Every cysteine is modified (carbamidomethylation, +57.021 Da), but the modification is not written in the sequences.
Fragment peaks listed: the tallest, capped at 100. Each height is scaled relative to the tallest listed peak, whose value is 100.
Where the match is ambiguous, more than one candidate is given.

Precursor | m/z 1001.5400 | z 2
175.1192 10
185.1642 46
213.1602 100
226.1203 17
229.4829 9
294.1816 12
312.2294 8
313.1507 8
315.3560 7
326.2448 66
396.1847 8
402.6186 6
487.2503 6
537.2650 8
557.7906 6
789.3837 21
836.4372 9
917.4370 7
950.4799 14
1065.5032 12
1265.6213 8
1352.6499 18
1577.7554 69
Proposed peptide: LVIVPQSTVDNWLNEFK
Match probability: 99%
Calculated monoisotopic mass: 2001.0571 Da; Precursor error: +4.2 ppm; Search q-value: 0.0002; Measured neutral mass: 2001.065 Da; Residues the ladder does not order: L1-V2, P5-Q6, T8-V9, W12-L13, N14-E15, F16-K17
Annotated peaks:
b2+	213.16
y13+	1577.76
b3+	326.24
a2+	185.16
y13++	789.38
y11+	1352.65
internal-PQ	226.12
y7+	950.48
y8+	1065.50
y2+	294.18
y6+	836.44
y4+	537.27
internal-VIV	312.23
y10+	1265.62
internal-PQS	313.15

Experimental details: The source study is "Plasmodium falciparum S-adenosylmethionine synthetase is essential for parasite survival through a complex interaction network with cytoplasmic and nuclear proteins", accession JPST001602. Sample details: organism: Plasmodium falciparum; strain: NF54; extract: streptavidin pull-down of biotinylated proteins; method: nanoLC-MS/MS Orbitrap Exploris 480 DDA positive mode. The protease here was trypsin. Peptide fragmentation: HCD.